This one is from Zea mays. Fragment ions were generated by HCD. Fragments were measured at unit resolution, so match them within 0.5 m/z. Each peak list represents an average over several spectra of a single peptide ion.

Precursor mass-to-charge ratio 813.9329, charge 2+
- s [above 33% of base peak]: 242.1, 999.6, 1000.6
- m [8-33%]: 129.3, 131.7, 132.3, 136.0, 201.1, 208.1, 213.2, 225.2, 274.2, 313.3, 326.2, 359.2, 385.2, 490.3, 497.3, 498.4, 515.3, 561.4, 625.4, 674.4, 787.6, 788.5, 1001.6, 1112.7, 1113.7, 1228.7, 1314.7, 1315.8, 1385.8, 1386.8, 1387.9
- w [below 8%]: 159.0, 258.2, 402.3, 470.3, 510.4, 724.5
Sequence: LQASDIPDILADVEK
Estimated confidence: 99%
Close rivals: none close
Modifications: none | Elemental formula: C71H119N17O26 | Theoretical neutral mass: 1625.8512 Da | Matched intensity: 66% | Cleavages seen: 8 of 14 | Order not fixed by the main ion series: L1-Q2, S4-D5, P7-D8, D12-K15
What each peak is:
b2-NH3	225.2
b2	242.1
y2-H2O	258.2
b3	313.3
y4	490.3
b5-H2O	497.3
b5-NH3	498.4
b5	515.3
y5	561.4
y6	674.4
y7	787.6
y9	999.6
y9 isotope	1000.6
y10	1112.7
y10 isotope	1113.7
y12	1314.7
y13	1385.8
y13 isotope	1386.8